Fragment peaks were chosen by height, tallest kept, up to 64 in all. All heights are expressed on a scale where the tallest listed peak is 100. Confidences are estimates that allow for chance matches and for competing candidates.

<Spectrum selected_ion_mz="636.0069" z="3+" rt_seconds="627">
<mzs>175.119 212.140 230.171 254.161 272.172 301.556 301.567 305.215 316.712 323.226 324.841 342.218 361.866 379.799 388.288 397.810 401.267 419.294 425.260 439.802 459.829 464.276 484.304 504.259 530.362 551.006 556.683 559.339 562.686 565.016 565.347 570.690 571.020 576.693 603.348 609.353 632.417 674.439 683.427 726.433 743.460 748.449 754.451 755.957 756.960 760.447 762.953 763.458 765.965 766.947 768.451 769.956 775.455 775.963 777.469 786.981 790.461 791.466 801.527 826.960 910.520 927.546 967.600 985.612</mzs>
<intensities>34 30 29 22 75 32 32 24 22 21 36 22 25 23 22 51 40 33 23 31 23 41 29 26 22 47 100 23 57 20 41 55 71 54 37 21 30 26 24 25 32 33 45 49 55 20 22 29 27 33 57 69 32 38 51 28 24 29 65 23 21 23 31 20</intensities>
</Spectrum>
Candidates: {"[TMTpro]-RGRS[Phospho]PS[Phospho]PK[TMTpro]PR": 0.99}
Modifications: a TMTpro tag on the N-terminus, phosphorylation on S4, phosphorylation on S6 and a TMTpro tag on K8
Mass error: -0.4 ppm
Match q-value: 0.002
Residues the ladder does not order: R1-R3, S4-S6, P7-K8
Explained peaks:
175.119 → y1
272.172 → y2
801.527 → y4
401.267 → y4++
674.439 → b3
254.161 → y2-H2O
967.600 → y6-H3PO4
484.304 → y6-H3PO4++
743.460 → b4-H3PO4
504.259 → b6-H3PO4++
603.348 → parent-H3PO4+++
305.215 → cleaved tag

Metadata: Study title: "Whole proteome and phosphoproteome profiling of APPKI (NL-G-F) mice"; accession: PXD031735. Sample from Mus musculus. Conditions of this sample: material: brain. Proteins were digested with trypsin. Instrument used: Q Exactive HF. Fragmentation used: HCD.